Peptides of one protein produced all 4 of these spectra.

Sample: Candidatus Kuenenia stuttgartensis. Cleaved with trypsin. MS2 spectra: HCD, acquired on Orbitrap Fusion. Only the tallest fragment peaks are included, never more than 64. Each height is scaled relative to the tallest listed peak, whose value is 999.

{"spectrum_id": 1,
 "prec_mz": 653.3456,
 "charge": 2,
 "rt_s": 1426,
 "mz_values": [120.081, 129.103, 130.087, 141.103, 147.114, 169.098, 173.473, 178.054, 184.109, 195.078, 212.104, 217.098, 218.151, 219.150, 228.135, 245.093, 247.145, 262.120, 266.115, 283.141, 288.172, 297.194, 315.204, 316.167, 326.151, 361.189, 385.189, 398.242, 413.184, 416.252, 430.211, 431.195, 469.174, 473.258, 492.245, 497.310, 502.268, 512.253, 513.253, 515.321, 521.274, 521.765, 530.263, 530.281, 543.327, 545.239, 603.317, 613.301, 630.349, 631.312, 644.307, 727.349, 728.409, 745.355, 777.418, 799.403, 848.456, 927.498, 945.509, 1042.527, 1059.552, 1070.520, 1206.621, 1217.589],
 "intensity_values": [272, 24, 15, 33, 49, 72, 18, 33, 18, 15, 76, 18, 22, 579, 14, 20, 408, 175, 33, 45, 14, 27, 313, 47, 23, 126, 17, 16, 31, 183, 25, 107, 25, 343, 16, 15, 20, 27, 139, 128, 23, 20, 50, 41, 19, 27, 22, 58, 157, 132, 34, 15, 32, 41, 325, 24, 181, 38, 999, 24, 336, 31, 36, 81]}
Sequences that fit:
* VFNPAFDVTPAK - very high
Labelled peaks:
- y1, 147.11
- y2, 218.15
- y3, 315.20
- y4, 416.25
- y5, 515.32
- y6, 630.35
- y7, 777.42
- y8, 848.46
- y9, 945.51
- y9^2+, 473.26
- y10, 1059.55
- y10^2+, 530.28
- y11, 1206.62
- b2, 247.15
- b3, 361.19
- y1-18, 129.10
- y1-17, 130.09
- y3-18, 297.19
- y4-18, 398.24
- y5-18, 497.31
- y9-18, 927.50
- y10-17, 1042.53
- y10-18^2+, 521.27
- y10-17^2+, 521.77
- b5-17, 512.25
- a2, 219.15
- internal PA-28, 141.10
- internal PA, 169.10
- internal NP-28, 184.11
- internal NP, 212.10
- internal FN, 262.12
- internal NPA, 283.14
- internal PAF, 316.17
- internal FNPA, 430.21
- internal PAFD, 431.20
- internal PAFDV, 530.26
- internal PAFDVT, 631.31
- imm(F), 120.08

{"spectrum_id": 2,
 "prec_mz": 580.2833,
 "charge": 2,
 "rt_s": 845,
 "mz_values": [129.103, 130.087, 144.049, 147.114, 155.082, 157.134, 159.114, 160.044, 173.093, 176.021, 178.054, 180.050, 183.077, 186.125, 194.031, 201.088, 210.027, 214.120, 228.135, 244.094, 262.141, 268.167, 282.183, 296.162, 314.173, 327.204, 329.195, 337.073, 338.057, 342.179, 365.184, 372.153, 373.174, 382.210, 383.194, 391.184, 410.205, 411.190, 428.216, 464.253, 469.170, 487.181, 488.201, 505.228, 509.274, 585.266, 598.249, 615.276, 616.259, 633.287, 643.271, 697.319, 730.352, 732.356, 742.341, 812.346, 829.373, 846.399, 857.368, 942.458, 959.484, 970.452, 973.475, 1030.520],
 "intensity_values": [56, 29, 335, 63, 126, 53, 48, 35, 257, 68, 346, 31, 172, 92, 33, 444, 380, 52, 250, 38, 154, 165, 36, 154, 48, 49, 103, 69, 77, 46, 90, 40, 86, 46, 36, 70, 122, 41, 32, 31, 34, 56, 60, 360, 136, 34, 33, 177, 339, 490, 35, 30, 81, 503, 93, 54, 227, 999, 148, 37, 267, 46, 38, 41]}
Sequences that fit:
* EAINVQNEDK - very high
Labelled peaks:
- y1, 147.11
- y2, 262.14
- y3, 391.18
- y4, 505.23
- y5, 633.29
- y6, 732.36
- y7, 846.40
- y8, 959.48
- y9, 1030.52
- b2, 201.09
- b3, 314.17
- b4, 428.22
- y1-18, 129.10
- y1-17, 130.09
- y3-18, 373.17
- y4-17, 488.20
- y5-18, 615.28
- y5-17, 616.26
- y7-17, 829.37
- y8-17, 942.46
- b2-18, 183.08
- b3-18, 296.16
- b4-18, 410.21
- b4-17, 411.19
- b5-18, 509.27
- a2, 173.09
- internal NV-28, 186.13
- internal NV, 214.12
- internal IN, 228.14
- internal NE, 244.09
- internal INV, 327.20
- internal NVQ, 342.18
- internal QNE, 372.15
- internal QNED, 487.18

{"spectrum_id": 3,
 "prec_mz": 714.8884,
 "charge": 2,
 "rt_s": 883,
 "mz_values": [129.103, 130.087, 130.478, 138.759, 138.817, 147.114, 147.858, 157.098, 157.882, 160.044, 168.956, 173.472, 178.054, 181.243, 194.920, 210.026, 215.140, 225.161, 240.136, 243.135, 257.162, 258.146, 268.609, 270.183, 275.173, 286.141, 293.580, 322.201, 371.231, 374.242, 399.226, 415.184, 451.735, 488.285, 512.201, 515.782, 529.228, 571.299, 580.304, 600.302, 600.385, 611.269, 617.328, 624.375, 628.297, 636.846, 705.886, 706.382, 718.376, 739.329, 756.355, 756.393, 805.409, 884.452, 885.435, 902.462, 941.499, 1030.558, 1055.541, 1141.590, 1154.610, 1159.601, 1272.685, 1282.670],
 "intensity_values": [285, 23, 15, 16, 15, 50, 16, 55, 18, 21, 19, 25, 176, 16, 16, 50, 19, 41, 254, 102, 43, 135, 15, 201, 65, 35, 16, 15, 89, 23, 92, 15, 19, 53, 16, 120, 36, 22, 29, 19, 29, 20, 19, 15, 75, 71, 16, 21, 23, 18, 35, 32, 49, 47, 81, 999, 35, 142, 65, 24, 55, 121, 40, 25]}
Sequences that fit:
* GVIEKPSTENVQK - very high
Labelled peaks:
- y1, 147.11
- y2, 275.17
- y3, 374.24
- y4, 488.29
- y5, 617.33
- y6, 718.38
- y7, 805.41
- y8, 902.46
- y8^2+, 451.74
- y9, 1030.56
- y9^2+, 515.78
- y10, 1159.60
- y10^2+, 580.30
- y11, 1272.69
- y11^2+, 636.85
- b2, 157.10
- b3, 270.18
- b4, 399.23
- b6, 624.38
- b9, 941.50
- b10, 1055.54
- b11, 1154.61
- b12, 1282.67
- y1-17, 130.09
- y2-18, 257.16
- y2-17, 258.15
- y5-17, 600.30
- y8-18, 884.45
- y8-17, 885.44
- y10-18, 1141.59
- y10-18^2+, 571.30
- a2, 129.10
- a4, 371.23
- prec-18^2+, 705.89
- prec-17^2+, 706.38
- internal IE-28, 215.14
- internal IE, 243.14
- internal PST, 286.14
- internal PSTE, 415.18
- internal PSTEN, 529.23
- internal PSTENV, 628.30

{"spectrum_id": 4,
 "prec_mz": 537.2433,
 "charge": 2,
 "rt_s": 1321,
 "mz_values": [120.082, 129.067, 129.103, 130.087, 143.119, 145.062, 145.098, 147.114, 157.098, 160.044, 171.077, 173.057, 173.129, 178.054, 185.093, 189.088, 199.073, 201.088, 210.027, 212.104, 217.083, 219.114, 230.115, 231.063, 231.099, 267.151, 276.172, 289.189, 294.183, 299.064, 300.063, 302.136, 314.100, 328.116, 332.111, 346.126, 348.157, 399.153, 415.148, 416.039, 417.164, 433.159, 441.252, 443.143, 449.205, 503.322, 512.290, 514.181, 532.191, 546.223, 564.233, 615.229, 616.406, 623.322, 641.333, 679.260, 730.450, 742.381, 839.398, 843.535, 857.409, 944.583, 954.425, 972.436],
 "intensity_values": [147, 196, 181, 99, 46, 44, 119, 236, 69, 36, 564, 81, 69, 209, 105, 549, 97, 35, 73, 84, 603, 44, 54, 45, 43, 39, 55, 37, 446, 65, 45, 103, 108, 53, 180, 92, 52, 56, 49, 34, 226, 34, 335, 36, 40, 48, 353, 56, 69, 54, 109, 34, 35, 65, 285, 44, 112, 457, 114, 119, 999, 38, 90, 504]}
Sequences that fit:
* TDDTEAFFK - very high
Labelled peaks:
- y1, 147.11
- y2, 294.18
- y3, 441.25
- y4, 512.29
- y5, 641.33
- y6, 742.38
- y7, 857.41
- y8, 972.44
- b2, 217.08
- b3, 332.11
- b4, 433.16
- y1-18, 129.10
- y1-17, 130.09
- y2-18, 276.17
- y5-18, 623.32
- y7-18, 839.40
- y8-18, 954.43
- b2-18, 199.07
- b3-18, 314.10
- b4-18, 415.15
- b6-18, 615.23
- a2, 189.09
- internal EA, 201.09
- internal AF, 219.11
- internal DD, 231.06
- internal TE, 231.10
- internal TEA, 302.14
- internal DTE-18, 328.12
- internal DTE, 346.13
- internal EAF, 348.16
- internal DTEA, 417.16
- internal TEAF, 449.21
- imm(F), 120.08

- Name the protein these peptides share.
  Methylthioribose-1-phosphate isomerase (mtnA, A0A2C9CD35, Kuenenia stuttgartiensis).

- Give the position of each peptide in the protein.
  TDDTEAFFK (71-79), EAINVQNEDK (127-136), VFNPAFDVTPAK (312-323), GVIEKPSTENVQK (333-345).

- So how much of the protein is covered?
  They account for 44 of the protein's 349 residues (13%).